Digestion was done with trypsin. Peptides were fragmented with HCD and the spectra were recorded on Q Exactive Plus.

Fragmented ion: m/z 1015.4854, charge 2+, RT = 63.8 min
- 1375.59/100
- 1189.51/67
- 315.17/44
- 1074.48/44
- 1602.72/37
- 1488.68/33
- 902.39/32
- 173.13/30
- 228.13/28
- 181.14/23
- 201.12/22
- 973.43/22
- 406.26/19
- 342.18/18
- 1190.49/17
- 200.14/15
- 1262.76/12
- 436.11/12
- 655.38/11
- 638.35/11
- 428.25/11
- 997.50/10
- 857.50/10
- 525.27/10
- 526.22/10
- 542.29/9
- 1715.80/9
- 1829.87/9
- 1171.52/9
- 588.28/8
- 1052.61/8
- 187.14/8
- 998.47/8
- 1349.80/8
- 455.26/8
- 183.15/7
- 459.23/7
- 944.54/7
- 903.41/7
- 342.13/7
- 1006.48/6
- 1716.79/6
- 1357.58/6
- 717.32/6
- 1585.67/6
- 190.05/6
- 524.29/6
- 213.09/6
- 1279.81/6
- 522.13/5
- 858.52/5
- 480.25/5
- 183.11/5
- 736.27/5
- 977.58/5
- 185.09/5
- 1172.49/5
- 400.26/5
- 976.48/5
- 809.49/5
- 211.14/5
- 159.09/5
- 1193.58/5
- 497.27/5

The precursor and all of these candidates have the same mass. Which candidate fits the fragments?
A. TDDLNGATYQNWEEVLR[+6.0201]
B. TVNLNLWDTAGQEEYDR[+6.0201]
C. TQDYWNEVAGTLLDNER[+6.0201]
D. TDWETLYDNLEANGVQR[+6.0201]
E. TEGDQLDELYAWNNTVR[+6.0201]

B

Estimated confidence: 99%
Interpreted peaks: y11 = 1375.59, y10 = 1189.51, b3 = 315.17, y9 = 1074.48, y13 = 1602.72, y12 = 1488.68, y7 = 902.39, a2 = 173.13, NL internal = 228.13, y1 = 181.14, b2 = 201.12, y8 = 973.43, NLN internal = 342.18, NL-28 internal = 200.14, b6 = 655.38, b6-17 = 638.35, b4 = 428.25, b5-17 = 525.27, b5 = 542.29, y14 = 1715.80, y4 = 588.28, NLNL internal = 455.26, y3 = 459.23, precursor-18^2 = 1006.48, b15-18 = 1716.79, y11-18 = 1357.58, y5 = 717.32, y13-17 = 1585.67, b5-18 = 524.29, b2-18 = 183.11, y10-17 = 1172.49, a4 = 400.26, imm(W) = 159.09